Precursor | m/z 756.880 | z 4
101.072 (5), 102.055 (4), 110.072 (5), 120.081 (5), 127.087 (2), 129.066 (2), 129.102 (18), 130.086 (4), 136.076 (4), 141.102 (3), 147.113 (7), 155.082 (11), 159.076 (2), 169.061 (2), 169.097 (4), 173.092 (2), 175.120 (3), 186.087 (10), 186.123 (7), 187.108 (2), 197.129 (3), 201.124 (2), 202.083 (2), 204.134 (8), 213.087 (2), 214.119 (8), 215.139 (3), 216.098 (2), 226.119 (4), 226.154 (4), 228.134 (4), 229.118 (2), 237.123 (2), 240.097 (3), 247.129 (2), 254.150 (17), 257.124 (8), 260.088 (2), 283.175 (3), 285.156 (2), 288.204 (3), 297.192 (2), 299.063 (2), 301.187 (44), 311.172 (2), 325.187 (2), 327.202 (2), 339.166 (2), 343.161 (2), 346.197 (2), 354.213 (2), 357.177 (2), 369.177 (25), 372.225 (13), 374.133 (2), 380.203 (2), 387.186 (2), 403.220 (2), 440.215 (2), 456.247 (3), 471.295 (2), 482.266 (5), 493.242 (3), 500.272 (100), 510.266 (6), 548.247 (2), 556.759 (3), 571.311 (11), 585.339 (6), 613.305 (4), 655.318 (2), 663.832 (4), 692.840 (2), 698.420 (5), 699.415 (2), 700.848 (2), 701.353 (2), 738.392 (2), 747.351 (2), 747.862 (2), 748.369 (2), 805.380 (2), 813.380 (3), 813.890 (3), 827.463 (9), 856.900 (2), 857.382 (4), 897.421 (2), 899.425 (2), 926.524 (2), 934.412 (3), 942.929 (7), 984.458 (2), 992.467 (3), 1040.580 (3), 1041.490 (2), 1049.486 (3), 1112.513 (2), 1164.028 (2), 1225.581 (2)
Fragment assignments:
* 147.113 = y(1)
* 204.134 = y(2)
* 301.187 = y(3)
* 372.225 = y(4)
* 471.295 = y(5)
* 585.339 = y(6)
* 698.420 = y(7)
* 827.463 = y(8)
* 926.524 = y(9)
* 1040.580 = y(10)
* 380.203 = b(3)
* 897.421 = b(7)
* 984.458 = b(8)
* 1112.513 = b(9)
* 556.759 = b(9)^2+
* 1225.581 = b(10)
* 613.305 = b(10)^2+
* 663.832 = b(11)^2+
* 813.380 = b(14)^2+
* 856.900 = b(15)^2+
* 942.929 = b(17)^2+
* 992.467 = b(18)^2+
* 1049.486 = b(19)^2+
* 129.102 = y(1)-18
* 130.086 = y(1)-17
* 186.123 = y(2)-18
* 187.108 = y(2)-17
* 283.175 = y(3)-18
* 354.213 = y(4)-18
* 226.119 = b(2)-17
* 748.369 = b(6)-18
* 440.215 = b(7)-18^2+
* 548.247 = b(9)-17^2+
* 655.318 = b(11)-17^2+
* 747.351 = b(13)-18^2+
* 747.862 = b(13)-17^2+
* 934.412 = b(17)-17^2+
* 260.088 = int SGD
* 285.156 = int NVA
* 325.187 = int VAPG
* 327.202 = int INV
* 339.166 = int EIN-18
* 343.161 = int NVE
* 357.177 = int EIN
* 369.177 = int KEE-18
* 374.133 = int NSGD
* 387.186 = int KEE
* 456.247 = int NVEI
* 101.072 = imm. Q
* 102.055 = imm. E
* 110.072 = imm. H
Candidates:
- KNHKEEMSQLTGQNSGDVNVEINVAPGK via the M+1 peak - probable, 90%
Modified residues: none
Share of listed intensity explained: 48%
Taxon: Homo sapiens
Neutral mass: 3023.491 Da (M+1 peak)

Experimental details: Organism: Homo sapiens. PBMCs cultured untreated; cytoplasmic protein fraction isolated, digested and analysed by LC-MS/MS on a Q Exactive high-resolution mass spectrometer. Sample conditions: material: peripheral blood mononuclear cells; treatment: untreated control; extract: cytoplasmic proteins; method: LC-MS/MS, Q Exactive. Proteins were cut into peptides with trypsin. Fragmentation method: HCD.